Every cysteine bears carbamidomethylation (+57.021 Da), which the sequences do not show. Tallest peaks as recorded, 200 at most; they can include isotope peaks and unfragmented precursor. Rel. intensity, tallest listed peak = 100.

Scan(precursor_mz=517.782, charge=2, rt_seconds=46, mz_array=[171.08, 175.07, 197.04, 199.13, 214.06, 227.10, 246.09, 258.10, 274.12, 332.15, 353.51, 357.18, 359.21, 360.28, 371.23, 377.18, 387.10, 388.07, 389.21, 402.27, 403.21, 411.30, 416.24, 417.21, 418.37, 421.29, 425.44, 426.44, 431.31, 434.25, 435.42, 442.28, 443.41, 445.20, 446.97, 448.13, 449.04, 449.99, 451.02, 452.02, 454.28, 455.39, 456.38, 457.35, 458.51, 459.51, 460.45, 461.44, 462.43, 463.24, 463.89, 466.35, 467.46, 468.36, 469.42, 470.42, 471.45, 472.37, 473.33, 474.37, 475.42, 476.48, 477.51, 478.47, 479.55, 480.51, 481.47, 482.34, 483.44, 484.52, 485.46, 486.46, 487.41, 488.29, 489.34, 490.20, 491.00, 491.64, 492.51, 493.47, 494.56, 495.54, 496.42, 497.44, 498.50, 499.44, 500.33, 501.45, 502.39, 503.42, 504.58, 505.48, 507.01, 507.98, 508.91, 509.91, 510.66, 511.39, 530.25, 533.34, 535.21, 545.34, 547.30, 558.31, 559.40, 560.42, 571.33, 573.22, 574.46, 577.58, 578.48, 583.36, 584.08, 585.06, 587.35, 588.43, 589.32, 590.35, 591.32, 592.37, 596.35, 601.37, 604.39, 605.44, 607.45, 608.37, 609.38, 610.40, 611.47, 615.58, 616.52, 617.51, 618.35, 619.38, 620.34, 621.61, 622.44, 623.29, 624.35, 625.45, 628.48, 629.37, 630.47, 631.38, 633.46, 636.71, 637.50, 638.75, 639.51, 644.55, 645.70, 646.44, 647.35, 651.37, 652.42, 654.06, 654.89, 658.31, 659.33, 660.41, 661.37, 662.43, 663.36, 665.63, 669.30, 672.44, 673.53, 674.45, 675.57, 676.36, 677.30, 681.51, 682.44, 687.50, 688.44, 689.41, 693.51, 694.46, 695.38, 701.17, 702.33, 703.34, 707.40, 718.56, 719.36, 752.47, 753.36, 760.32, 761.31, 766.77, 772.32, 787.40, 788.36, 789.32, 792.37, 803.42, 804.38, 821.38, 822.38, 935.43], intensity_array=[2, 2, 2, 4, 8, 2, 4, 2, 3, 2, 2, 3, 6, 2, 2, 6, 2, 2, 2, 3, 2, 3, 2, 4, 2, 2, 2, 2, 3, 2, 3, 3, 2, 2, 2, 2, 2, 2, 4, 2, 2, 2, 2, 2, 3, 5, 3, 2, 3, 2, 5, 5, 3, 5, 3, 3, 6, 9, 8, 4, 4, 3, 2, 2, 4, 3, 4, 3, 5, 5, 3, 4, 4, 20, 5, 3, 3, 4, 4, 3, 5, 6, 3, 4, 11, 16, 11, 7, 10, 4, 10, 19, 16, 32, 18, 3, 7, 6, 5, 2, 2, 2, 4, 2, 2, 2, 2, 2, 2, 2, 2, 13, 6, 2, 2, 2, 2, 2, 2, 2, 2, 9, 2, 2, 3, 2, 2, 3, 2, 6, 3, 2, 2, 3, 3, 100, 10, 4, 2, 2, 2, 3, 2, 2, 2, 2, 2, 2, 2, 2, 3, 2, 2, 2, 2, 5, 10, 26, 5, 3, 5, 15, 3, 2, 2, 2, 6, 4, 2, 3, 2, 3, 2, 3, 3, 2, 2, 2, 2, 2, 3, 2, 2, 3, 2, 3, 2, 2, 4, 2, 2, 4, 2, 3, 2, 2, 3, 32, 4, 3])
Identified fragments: y1+ +R (175.07); y2+ +A (246.09); y4+ +EL (488.29); y5+ +L (601.37); y6+ +G (658.31); y7+ +Y (821.38); y8+ +N (935.43); b2+ +VN (214.06); b3+ +Y (377.18); b5+ +GL (547.30); b6+ +E (676.36); y5-H2O+ (583.36); b5-NH3+ (530.25); y4+ isotope (489.34); y7+ isotope (822.38)
Candidate: VNYGLELAR, probability 0.99
PTMs: none; Molecular formula: C46H75N13O14; Calculated mass: 1033.5556 Da; Matched intensity: 15%; Neutral mass: 1033.549 Da

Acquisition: For digestion, trypsin was used. Instrument: LTQ Orbitrap Velos. The fragment scans are low resolution (about ±0.5 m/z).